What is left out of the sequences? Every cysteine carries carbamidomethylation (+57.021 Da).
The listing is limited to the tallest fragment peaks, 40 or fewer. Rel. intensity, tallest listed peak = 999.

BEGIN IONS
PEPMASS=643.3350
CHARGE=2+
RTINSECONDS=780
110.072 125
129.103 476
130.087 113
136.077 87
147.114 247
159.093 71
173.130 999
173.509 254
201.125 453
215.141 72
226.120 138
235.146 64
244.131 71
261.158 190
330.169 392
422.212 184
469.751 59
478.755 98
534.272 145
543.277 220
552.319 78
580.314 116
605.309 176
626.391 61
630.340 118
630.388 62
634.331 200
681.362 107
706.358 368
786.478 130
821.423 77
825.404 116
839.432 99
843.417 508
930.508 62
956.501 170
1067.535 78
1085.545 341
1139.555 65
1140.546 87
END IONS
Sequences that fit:
1) SIELHTGTWNK (prob. 0.99)
Mods: none; Chemical formula: C57H88N16O18; Precursor error: +7.1 ppm; Explained intensity: 85%; Bond coverage: 8 of 10
Peak assignments: 110.072 (H immonium), 129.103 (y1-H2O), 130.087 (y1-NH3), 147.114 (y1), 159.093 (W immonium), 173.130 (a2), 201.125 (b2), 244.131 (y2-NH3), 261.158 (y2), 330.169 (b3), 422.212 (y7 2+), 469.751 (y8-H2O 2+), 478.755 (y8 2+), 534.272 (y9-H2O 2+), 543.277 (y9 2+), 552.319 (a5), 580.314 (b5), 605.309 (y5), 634.331 (prec-H2O 2+), 681.362 (b6), 706.358 (y6), 821.423 (b8-H2O), 825.404 (y7-H2O), 839.432 (b8), 843.417 (y7), 956.501 (y8), 1067.535 (y9-H2O), 1085.545 (y9), 1139.555 (b10)

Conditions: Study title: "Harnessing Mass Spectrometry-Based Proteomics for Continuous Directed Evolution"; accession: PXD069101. The material is from Saccharomyces cerevisiae. Experimental condition: method: nano C18 LC, Orbitrap Fusion DDA, label-free. The proteins were cleaved with trypsin. The experiment used HCD for fragmentation.